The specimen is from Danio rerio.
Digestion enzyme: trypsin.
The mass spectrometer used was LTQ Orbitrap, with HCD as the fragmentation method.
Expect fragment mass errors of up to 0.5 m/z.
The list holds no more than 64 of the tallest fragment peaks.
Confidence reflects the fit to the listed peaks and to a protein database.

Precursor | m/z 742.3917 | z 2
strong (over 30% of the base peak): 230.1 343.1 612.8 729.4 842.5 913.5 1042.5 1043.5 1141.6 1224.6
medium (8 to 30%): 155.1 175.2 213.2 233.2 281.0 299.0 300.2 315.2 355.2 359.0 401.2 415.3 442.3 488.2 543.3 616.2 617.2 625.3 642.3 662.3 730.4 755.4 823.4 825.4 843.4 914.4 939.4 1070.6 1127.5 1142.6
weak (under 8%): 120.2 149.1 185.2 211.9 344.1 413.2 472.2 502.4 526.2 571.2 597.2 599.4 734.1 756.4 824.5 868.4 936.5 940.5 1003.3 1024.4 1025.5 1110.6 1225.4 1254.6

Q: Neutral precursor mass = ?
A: Computed: 1482.769 Da. Method: (m/z − 1.00728) × 2.

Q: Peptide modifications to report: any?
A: Nope.

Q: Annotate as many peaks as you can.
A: y1 175.2, b2 230.1, a3 315.2, b3 343.1, y3 401.2, b4 442.3, y4 488.2, a5 543.3, b5 571.2, y5 616.2, y5+i 617.2, b6-NH3 625.3, b6 642.3, y6 729.4, y6+i 730.4, b7 755.4, b7+i 756.4, y7-NH3 825.4, y7 842.5, y7+i 843.4, b8 868.4, y8 913.5, y8+i 914.4, y9-H2O 1024.4, y9-NH3 1025.5, y9 1042.5, y9+i 1043.5, y10 1141.6, y10+i 1142.6, y11 1254.6

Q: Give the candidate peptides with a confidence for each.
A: DNIVEAIIQSPER (0.99)

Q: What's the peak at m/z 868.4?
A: m/z 868.4: b8, the first 8 residues (DNIVEAII), charge 1+.